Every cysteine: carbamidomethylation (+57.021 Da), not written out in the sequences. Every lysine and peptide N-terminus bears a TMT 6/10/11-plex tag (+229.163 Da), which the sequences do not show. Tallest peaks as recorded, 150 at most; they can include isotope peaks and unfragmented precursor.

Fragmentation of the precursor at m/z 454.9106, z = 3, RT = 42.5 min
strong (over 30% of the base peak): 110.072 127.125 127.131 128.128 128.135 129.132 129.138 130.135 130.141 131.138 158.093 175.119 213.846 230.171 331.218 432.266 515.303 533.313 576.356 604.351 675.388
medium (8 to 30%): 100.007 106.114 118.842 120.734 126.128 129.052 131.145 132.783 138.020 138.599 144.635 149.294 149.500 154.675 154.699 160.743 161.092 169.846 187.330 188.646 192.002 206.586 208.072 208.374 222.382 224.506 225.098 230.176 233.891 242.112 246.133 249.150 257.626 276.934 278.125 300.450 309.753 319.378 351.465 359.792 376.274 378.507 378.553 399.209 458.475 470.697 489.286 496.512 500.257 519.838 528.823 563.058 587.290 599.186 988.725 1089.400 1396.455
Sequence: TTTAATSTSHR
Conf.: very high
Modifications: only the fixed ones; Formula: C52[13C]4H96N17[15N]O21; Monoisotopic mass: 1361.7102 Da; Precursor mass error: -0.2 ppm; Explained intensity: 56%; Backbone bonds with an ion: 9 of 10; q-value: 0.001; Order not shown by the fragments: S9-H10
Fragment ions: 175.119 y1 | 399.209 y3 | 500.257 y4 | 587.290 y5 | 331.218 b1 | 432.266 b2 | 533.313 b3 | 604.351 b4 | 675.388 b5 | 158.093 y1-NH3 | 515.303 b3-H2O | 576.356 a4 | 110.072 imm. H | 230.171 intact tag | 126.128 reporter ion | 127.125 reporter ion | 127.131 reporter ion | 128.128 reporter ion | 128.135 reporter ion | 129.132 reporter ion | 129.138 reporter ion | 130.135 reporter ion | 130.141 reporter ion | 131.138 reporter ion | 131.145 reporter ion

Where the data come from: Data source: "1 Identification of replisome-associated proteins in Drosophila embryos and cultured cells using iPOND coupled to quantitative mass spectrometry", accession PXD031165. Sample from Drosophila melanogaster. Experimental condition: material: whole embryos; time: 3-5 h after egg laying (post-MZT); extract: iPOND streptavidin pull-down of EdU-labelled nascent chromatin; multiplexed conditions: EdU pulse and thymidine chase replicates. Cleaved with trypsin. For these spectra the fragmentation method was HCD.